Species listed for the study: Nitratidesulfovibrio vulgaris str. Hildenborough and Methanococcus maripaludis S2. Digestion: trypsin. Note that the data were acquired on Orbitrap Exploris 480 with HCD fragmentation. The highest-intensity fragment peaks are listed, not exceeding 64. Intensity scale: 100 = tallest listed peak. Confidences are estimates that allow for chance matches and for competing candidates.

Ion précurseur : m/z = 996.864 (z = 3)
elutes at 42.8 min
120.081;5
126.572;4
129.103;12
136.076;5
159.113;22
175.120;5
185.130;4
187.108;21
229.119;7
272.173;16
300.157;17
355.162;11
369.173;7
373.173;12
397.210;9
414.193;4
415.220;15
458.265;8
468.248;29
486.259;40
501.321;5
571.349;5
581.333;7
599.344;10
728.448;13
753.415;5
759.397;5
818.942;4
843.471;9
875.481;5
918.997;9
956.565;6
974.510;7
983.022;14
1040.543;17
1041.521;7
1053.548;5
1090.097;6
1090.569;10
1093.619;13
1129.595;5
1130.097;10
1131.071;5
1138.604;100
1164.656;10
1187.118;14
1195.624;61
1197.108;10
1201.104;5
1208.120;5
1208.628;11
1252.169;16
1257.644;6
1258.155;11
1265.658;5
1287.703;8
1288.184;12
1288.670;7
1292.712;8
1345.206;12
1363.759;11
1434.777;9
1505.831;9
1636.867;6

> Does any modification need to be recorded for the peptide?
No, there is none to report.

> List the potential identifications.
SVIDAINPVDQSLMAAAQAHLDNLTKPR - 0.99

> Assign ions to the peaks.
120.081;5 ?
126.572;4 ?
129.103;12 ?
136.076;5 ?
159.113;22 a2
175.120;5 y1
185.130;4 int. AI
187.108;21 b2
229.119;7 int. ID
272.173;16 y2
300.157;17 int. IDA
355.162;11 ?
369.173;7 ?
373.173;12 ?
397.210;9 b4-H2O
414.193;4 ?
415.220;15 b4
458.265;8 a5
468.248;29 b5-H2O
486.259;40 b5
501.321;5 y4
571.349;5 a6
581.333;7 b6-H2O
599.344;10 b6
728.448;13 y6
753.415;5 y14²⁺
759.397;5 ?
818.942;4 y15²⁺
843.471;9 y7
875.481;5 y16²⁺
918.997;9 y17²⁺
956.565;6 y8
974.510;7 y18-NH3²⁺
983.022;14 y18²⁺
1040.543;17 y19²⁺
1041.521;7 ?
1053.548;5 ?
1090.097;6 ?
1090.569;10 ?
1093.619;13 y9
1129.595;5 y21-H2O²⁺
1130.097;10 y21-NH3²⁺
1131.071;5 b22²⁺
1138.604;100 y21²⁺
1164.656;10 y10
1187.118;14 y22-NH3²⁺
1195.624;61 y22²⁺
1197.108;10 ?
1201.104;5 ?
1208.120;5 ?
1208.628;11 ?
1252.169;16 y23²⁺
1257.644;6 ?
1258.155;11 ?
1265.658;5 ?
1287.703;8 ?
1288.184;12 ?
1288.670;7 ?
1292.712;8 y11
1345.206;12 y25²⁺
1363.759;11 y12
1434.777;9 y13
1505.831;9 y14
1636.867;6 y15

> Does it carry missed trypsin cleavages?
Missed sites: 0.